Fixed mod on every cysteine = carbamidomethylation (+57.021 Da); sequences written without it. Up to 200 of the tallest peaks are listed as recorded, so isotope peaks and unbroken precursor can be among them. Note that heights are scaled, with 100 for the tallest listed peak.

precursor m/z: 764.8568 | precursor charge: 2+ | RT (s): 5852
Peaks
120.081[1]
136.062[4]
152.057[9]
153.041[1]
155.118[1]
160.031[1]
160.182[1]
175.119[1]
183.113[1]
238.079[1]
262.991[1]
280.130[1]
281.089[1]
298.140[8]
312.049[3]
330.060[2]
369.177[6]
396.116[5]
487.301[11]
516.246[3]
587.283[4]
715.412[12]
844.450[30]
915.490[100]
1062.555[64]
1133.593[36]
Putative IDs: {"S[+79.9663]LDAFAEEVGAALR": "90%"}
Chemical formula: C63H102N17O25P | Theoretical neutral mass: 1527.6970 Da | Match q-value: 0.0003 | Organism: Mus musculus | Measured neutral mass: 1527.699 Da
Peaks accounted for:
120.081: imm F
175.119: y1
183.113: b2-98
281.089: b2
298.140: b3-98
369.177: b4-98
396.116: b3
487.301: y5
516.246: b5-98
587.283: b6-98
715.412: y7
844.450: y8
915.490: y9
1062.555: y10
1133.593: y11

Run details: Sample: Mus musculus. Experimental condition: extract: TiO2 phosphopeptide enrichment. Proteolysis: trypsin. Spectra were acquired on Q Exactive Plus.